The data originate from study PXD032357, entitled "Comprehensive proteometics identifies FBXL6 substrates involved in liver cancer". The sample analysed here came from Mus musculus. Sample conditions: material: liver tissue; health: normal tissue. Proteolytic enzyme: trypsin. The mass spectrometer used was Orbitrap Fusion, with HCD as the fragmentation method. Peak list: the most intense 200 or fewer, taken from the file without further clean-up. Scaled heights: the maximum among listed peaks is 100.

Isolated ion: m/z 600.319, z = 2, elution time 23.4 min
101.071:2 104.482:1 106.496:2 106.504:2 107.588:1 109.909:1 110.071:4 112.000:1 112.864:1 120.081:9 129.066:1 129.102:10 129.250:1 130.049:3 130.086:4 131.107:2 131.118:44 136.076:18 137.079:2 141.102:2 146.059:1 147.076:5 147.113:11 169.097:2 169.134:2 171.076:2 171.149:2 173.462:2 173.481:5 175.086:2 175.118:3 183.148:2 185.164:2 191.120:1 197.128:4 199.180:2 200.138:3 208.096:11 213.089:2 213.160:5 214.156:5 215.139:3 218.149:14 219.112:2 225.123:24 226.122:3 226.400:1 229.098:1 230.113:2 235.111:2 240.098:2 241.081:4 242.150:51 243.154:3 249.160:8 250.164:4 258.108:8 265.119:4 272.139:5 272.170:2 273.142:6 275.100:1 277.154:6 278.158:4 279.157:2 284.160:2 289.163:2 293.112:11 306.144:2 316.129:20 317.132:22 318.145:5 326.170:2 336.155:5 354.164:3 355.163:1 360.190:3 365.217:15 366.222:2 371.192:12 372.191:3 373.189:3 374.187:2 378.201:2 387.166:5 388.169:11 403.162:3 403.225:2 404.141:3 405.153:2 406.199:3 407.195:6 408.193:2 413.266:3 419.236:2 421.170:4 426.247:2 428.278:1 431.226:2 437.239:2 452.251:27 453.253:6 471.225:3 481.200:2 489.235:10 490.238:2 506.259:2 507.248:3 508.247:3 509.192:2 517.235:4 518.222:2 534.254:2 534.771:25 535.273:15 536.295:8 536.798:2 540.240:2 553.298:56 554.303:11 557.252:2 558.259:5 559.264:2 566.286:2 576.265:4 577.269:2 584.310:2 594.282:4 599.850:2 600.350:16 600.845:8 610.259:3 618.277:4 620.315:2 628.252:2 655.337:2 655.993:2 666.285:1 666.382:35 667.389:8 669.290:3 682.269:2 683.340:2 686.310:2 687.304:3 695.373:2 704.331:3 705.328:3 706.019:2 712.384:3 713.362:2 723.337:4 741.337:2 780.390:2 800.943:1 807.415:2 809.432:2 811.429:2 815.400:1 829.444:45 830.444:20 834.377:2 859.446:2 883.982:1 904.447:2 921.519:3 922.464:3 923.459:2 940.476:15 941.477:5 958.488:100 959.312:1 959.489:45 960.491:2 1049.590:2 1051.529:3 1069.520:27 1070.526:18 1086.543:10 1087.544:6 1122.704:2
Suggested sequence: LQEYITSFAK
Posterior probability: 99%
Chemical formula: C56H86N12O17; Explained intensity: 65%; Bond coverage: 9 of 9; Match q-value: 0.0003; Source protein: Flavin-containing monooxygenase 3 (Fmo3, P97501); Observed mass: 1198.623 Da; Residues the ladder does not order: none
Annotation: 958.488 is y8, 553.298 is y5, 242.150 is b2, 829.444 is y7, 959.489 is y8 13C, 666.382 is y6, 1069.520 is y9-NH3, 452.251 is y4, 534.771 is y9-H2O 2+, 225.123 is b2-NH3, 830.444 is y7 13C, 136.076 is immonium Y, 1070.526 is y9-NH3 13C, 365.217 is y3, 535.273 is y9-H2O 2+ 13C, 940.476 is y8-H2O, 218.149 is y2, 371.192 is b3, 554.303 is y5 13C, 147.113 is y1, 293.112 is int(EY), 129.102 is y1-H2O, 1086.543 is y9, 120.081 is immonium F, 667.389 is y6 13C, 258.108 is int(QE), 453.253 is y4 13C, 407.195 is int(TSFA), 1087.544 is y9 13C, 277.154 is y5 2+, 336.155 is int(TSF), 214.156 is a2, 318.145 is int(TSF-H2O), 941.477 is y8-H2O 13C, 421.170 is int(QEY), 130.086 is y1-NH3, 265.119 is int(EY-CO), 197.128 is int(IT-H2O), 243.154 is b2 13C, 354.164 is b3-NH3, 507.248 is int(EYIT), 360.190 is int(YIT-H2O), 215.139 is int(IT), 406.199 is int(EYI), 403.162 is int(QEY-H2O), 200.138 is y2-H2O, 366.222 is y3 13C, 534.254 is b4, 230.113 is int(QE-CO), 101.071 is immonium Q, 240.098 is int(QE-H2O), 137.079 is immonium Y 13C, 306.144 is int(SFA), 960.491 is y8 13C2, 811.429 is y7-H2O, 378.201 is int(YIT), 219.112 is int(FA), 506.259 is a4, 275.100 is int(EY-H2O)